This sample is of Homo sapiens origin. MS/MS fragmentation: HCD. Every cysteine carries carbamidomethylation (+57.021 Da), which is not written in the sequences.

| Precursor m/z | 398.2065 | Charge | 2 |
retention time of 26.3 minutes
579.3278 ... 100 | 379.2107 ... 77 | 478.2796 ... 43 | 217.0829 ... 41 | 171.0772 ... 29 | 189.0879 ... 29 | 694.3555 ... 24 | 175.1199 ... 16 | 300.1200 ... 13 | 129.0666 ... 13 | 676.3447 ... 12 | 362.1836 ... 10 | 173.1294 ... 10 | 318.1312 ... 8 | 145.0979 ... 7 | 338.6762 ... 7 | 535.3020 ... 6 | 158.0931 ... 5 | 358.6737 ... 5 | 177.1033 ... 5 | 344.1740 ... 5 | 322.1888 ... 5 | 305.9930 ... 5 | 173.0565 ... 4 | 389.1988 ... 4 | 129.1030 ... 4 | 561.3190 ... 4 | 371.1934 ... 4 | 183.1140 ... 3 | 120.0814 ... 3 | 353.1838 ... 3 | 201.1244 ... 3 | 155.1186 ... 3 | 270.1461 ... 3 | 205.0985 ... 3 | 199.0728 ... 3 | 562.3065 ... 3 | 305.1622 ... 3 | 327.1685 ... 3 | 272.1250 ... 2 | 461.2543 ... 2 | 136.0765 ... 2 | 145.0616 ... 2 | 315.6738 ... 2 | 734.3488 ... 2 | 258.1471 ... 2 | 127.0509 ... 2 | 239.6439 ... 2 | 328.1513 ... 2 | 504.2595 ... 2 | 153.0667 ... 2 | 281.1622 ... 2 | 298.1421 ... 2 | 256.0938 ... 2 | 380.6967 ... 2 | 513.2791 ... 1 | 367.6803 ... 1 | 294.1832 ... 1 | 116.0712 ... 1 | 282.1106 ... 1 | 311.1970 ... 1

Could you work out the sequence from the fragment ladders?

Precursor (2+) at m/z 398.2065: neutral mass 794.398 Da.

From the C-terminus, the y series, with water plus one proton (19.018) as its origin:
y1 175.1199: +156.1021 = R
y2 322.1888: +147.0689 = F
y3 379.2107: +57.0219 = G
y4 478.2796: +99.0689 = V
y5 579.3278: +101.0482 = T
y6 694.3555: +115.0277 = D
Step from the last y ion to MH+: 101.05 = T

Reading from the N-terminal end, the b series starts at a proton (1.007):
b2 217.0829: +216.0756 = a gap that may be D + T, or E + S (this step gives no order)
b3 318.1312: +101.0483 = T

TDTVGFR is the matched peptide, and its calculated mass is 794.392 Da.

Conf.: near certain, 99%
Fragment annotation: 175.1199 y1, 322.1888 y2, 379.2107 y3, 478.2796 y4, 239.6439 y4 2+, 579.3278 y5, 694.3555 y6, 217.0829 b2, 318.1312 b3, 158.0931 y1-NH3, 305.1622 y2-NH3, 362.1836 y3-NH3, 461.2543 y4-NH3, 561.3190 y5-H2O, 562.3065 y5-NH3, 281.1622 y5-H2O 2+, 676.3447 y6-H2O, 338.6762 y6-H2O 2+, 199.0728 b2-H2O, 300.1200 b3-H2O, 189.0879 a2, 389.1988 p-H2O 2+, 173.1294 internal TV-CO, 177.1033 internal GF-CO, 183.1140 internal TV-H2O, 201.1244 internal TV, 205.0985 internal GF, 258.1471 internal TVG, 120.0814 imm F